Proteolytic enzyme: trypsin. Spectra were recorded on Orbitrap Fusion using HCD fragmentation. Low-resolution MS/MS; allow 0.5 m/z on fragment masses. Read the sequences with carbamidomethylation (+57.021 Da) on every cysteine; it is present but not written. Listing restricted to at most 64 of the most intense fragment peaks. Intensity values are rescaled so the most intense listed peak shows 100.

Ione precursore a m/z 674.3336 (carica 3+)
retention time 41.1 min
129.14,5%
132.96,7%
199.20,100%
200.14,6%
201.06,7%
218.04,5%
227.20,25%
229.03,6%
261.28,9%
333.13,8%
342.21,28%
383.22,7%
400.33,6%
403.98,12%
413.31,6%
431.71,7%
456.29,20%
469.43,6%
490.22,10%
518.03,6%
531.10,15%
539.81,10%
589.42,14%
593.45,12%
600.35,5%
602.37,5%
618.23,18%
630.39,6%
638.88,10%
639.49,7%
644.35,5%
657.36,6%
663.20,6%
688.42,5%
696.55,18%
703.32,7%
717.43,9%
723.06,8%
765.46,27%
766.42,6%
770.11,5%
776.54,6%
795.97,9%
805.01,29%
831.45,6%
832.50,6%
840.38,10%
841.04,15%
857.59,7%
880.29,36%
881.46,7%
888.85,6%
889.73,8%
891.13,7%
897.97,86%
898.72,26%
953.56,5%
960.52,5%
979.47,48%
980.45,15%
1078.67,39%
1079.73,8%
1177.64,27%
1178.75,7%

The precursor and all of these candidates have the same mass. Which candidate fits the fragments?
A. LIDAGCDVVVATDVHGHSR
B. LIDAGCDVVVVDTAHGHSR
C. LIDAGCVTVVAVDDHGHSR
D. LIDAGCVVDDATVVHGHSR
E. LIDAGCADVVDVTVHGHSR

Result: B, LIDAGCDVVVVDTAHGHSR. Totals of matched b and y ions: 22 for A, 24 for B, 14 for C, 16 for D and 14 for E.

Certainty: secure, 99%
Peak labels: a(2) at 199.20; b(2) at 227.20; b(3) at 342.21; y(7)²⁺ at 383.22; b(4) at 413.31; y(4) at 456.29; y(9)²⁺ at 490.22; y(10)²⁺ at 539.81; y(11)²⁺ at 589.42; y(5) at 593.45; a(6) at 602.37; y(12)²⁺ at 638.88; y(13)²⁺ at 696.55; a(7) at 717.43; y(7) at 765.46; y(7) 13C at 766.42; y(14)²⁺ at 776.54; y(15)-H2O²⁺ at 795.97; y(15)²⁺ at 805.01; y(16)-H2O²⁺ at 831.45; y(16)²⁺ at 840.38; y(8) or b(17)²⁺ at 880.29; y(17)²⁺ at 897.97; y(9) at 979.47; y(9) 13C at 980.45; y(10) at 1078.67; y(10) 13C at 1079.73; y(11) at 1177.64; y(11) 13C at 1178.75